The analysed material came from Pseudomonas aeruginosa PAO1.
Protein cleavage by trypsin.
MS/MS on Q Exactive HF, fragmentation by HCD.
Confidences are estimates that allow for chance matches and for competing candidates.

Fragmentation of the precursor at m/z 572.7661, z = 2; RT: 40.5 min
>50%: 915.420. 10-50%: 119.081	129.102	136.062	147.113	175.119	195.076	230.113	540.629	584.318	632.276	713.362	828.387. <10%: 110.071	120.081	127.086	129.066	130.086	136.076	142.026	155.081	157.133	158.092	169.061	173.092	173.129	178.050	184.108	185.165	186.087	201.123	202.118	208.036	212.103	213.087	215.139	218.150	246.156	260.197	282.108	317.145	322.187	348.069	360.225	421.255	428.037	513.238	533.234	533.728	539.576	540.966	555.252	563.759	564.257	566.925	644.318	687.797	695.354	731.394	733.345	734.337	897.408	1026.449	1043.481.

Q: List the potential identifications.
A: TQSDEYVFR
P(correct): 0.99
Competing matches: n/a

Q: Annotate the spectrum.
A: immonium F 120.081, immonium Y 136.076, y1-NH3 158.092, y1 175.119, a2 202.118, b2-H2O 212.103, b2-NH3 213.087, b2 230.113, b3 317.145, y2 322.187, y3 421.255, y8-H2O²⁺ 513.238, precursor-H2O²⁺ 563.759, precursor-NH3²⁺ 564.257, y4 584.318, y5-H2O 695.354, y5 713.362, y6 828.387, y7-H2O 897.408, y7 915.420, y8-NH3 1026.449, y8 1043.481

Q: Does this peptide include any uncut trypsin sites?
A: Count: 0.

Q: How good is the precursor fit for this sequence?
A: Compared with the calculated m/z (572.7671), the error amounts to -1.8 ppm.